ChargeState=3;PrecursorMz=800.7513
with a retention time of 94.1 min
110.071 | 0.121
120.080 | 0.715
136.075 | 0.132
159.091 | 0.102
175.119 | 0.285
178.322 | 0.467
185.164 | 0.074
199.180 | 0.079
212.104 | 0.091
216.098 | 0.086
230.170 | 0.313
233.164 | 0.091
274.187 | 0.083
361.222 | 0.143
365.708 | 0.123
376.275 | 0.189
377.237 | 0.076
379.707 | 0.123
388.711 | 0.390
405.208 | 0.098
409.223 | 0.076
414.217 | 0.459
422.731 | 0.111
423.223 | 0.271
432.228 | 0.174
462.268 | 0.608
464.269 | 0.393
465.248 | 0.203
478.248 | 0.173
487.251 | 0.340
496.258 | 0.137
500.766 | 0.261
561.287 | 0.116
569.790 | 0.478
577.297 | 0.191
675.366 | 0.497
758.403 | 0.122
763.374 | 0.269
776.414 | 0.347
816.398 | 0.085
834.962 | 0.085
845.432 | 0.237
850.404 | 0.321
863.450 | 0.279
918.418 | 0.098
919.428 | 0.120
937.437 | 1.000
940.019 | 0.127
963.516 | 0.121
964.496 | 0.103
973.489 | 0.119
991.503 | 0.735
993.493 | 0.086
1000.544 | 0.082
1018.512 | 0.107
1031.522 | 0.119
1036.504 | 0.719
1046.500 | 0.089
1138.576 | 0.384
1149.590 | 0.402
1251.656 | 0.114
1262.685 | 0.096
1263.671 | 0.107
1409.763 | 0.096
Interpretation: [TMT6plex]-FSPNTSQFLLVSSWDTSVR
Conf.: 99%
Other possibilities: none found
Modifications: a TMT 6/10/11-plex tag on the N-terminus; Molecular formula: C106[13C]4H167N26[15N]O33; Precursor error: -0.1 ppm; Bonds covered: 17 of 18; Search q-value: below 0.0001; Protein match: Mitotic checkpoint protein BUB3 (BUB3, O43684); Taxon: Homo sapiens; Observed mass: 2399.232 Da; Order taken from the database: P3-N4
Ions assigned: 175.119 -> y1, 274.187 -> y2, 361.222 -> y3, 462.268 -> y4, 577.297 -> y5, 763.374 -> y6, 850.404 -> y7, 937.437 -> y8, 1036.504 -> y9, 1149.590 -> y10, 1262.685 -> y11, 377.237 -> b1, 464.269 -> b2, 675.366 -> b4, 776.414 -> b5, 863.450 -> b6, 991.503 -> b7, 1138.576 -> b8, 1251.656 -> b9, 919.428 -> y8-H2O, 758.403 -> b5-H2O, 845.432 -> b6-H2O, 973.489 -> b7-H2O, 963.516 -> a7, 212.104 -> int. PN, 216.098 -> int. NT, 120.080 -> imm F, 159.091 -> imm W, 230.170 -> intact tag

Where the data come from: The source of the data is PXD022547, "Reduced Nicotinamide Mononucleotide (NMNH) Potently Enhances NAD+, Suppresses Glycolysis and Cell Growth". The origin of the sample is Homo sapiens. Sample conditions: material: cultured cells. Protease used: trypsin. Tandem mass spectra were obtained on Orbitrap Fusion Lumos by means of HCD fragmentation.